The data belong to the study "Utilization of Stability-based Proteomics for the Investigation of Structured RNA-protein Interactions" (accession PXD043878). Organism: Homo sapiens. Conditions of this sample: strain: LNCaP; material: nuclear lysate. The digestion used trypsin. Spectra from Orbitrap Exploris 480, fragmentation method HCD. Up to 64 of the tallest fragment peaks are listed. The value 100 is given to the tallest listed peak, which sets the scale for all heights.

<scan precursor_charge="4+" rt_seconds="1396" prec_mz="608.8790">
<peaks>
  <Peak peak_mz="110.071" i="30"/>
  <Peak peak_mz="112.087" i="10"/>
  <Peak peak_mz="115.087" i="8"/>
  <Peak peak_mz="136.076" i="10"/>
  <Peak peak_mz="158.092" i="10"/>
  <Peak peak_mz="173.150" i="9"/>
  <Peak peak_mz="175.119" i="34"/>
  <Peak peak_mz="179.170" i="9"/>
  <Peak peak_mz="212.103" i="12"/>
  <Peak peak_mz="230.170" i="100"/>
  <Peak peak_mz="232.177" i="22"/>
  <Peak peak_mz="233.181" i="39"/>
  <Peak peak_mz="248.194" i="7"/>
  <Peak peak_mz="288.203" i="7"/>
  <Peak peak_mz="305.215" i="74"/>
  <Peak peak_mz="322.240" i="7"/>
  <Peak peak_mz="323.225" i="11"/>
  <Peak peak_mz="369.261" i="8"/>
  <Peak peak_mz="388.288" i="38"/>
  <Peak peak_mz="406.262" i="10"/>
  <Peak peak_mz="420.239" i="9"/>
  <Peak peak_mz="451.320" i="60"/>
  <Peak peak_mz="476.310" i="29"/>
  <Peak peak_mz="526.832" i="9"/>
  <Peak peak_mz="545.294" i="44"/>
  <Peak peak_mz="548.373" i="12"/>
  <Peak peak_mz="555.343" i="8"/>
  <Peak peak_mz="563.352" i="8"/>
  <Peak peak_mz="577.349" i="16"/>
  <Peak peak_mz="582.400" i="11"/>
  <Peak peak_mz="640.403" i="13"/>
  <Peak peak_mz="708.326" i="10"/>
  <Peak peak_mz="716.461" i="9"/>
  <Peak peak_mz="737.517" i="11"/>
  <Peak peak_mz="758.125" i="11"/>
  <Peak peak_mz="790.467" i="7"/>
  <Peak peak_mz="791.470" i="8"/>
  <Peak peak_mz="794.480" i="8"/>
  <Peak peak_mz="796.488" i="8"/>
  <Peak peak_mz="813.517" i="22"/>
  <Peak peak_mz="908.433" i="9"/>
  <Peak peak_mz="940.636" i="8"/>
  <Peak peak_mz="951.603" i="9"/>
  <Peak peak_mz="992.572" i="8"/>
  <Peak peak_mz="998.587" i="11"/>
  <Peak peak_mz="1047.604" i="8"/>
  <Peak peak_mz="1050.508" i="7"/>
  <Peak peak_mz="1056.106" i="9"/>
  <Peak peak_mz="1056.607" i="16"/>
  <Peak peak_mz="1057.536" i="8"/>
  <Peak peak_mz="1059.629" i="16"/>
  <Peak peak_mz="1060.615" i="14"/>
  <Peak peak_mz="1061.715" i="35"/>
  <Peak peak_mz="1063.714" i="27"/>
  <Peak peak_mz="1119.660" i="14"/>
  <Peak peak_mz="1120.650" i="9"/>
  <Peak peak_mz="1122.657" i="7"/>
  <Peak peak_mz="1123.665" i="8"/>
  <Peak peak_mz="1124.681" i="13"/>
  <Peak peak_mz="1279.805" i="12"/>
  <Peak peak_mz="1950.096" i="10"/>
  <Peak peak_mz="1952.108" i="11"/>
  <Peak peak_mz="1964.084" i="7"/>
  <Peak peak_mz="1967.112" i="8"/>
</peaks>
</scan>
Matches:
1) (tmtpro)-K(tmtpro)VDTTPNQGK(tmtpro)K(tmtpro) (confident)
Calculated monoisotopic mass: 2431.4905 Da | Backbone bonds with an ion: 6 of 10 | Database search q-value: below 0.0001 | Source protein: Ribosome-binding protein 1 (RRBP1, Q9P2E9) | Position in protein: 271-281 | Species: Homo sapiens | Measured neutral mass: 2431.487 Da | Order not fixed by the main ion series: V2-D3, P6-Q8, G9-K10
Interpreted peaks:
| m/z | ion |
|---|---|
| 451.320 | y1 |
| 940.636 | y3 |
| 1279.805 | y6 |
| 640.403 | y6(2+) |
| 737.517 | b1 |
| 369.261 | b1(2+) |
| 951.603 | b3 |
| 476.310 | b3(2+) |
| 526.832 | b4(2+) |
| 577.349 | b5(2+) |
| 305.215 | intact tag |